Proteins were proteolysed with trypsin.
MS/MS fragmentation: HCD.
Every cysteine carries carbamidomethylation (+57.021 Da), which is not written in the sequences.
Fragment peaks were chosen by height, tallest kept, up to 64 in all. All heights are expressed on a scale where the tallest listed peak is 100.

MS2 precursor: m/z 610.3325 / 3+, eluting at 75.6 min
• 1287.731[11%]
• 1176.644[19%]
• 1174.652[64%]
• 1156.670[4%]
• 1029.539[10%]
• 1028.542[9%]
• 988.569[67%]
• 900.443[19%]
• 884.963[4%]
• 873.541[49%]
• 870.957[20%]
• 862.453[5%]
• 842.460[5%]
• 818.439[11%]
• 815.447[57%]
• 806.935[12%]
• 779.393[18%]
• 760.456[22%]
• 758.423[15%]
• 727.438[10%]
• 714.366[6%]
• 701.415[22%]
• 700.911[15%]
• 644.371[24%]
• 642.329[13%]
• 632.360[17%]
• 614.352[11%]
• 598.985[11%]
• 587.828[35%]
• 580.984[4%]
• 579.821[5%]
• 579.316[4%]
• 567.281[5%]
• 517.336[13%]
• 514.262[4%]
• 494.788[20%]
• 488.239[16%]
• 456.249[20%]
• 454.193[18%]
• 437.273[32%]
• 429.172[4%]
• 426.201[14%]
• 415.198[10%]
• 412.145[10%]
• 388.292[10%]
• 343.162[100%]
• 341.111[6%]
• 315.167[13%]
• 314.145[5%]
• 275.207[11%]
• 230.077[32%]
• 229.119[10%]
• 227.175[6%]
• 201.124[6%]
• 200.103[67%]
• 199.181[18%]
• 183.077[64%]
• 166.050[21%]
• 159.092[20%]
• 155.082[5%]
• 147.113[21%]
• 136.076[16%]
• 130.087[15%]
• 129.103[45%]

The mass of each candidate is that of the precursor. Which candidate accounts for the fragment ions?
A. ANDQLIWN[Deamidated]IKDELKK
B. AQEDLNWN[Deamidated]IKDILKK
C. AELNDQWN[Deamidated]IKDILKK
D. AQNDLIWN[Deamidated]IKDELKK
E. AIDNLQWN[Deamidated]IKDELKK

D, that is, AQNDLIWN[Deamidated]IKDELKK.

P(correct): 0.99
Ions assigned: y1-H2O = 129.103 | y1-NH3 = 130.087 | y1 = 147.113 | Imm-W = 159.092 | b2-NH3 = 183.077 | int LI-CO = 199.181 | b2 = 200.103 | int DL-CO = 201.124 | int LI = 227.175 | int DL = 229.119 | int ND = 230.077 | y2 = 275.207 | b3 = 314.145 | int NDL = 343.162 | y3 = 388.292 | b4-NH3 = 412.145 | int IWN[Deamidated] = 415.198 | b4 = 429.172 | y7 2+ = 437.273 | y8 2+ = 494.788 | y4 = 517.336 | y9-NH3 2+ = 579.316 | y9-NH3 2+ 13C = 579.821 | y9 2+ = 587.828 | y5-H2O = 614.352 | y5 = 632.360 | y10 2+ = 644.371 | y11 2+ = 700.911 | y11 2+ 13C = 701.415 | y12 2+ = 758.423 | y6 = 760.456 | y13-NH3 2+ = 806.935 | y13 2+ = 815.447 | y14-NH3 2+ = 870.957 | y7 = 873.541 | y8 = 988.569 | y9 = 1174.652 | y10 = 1287.731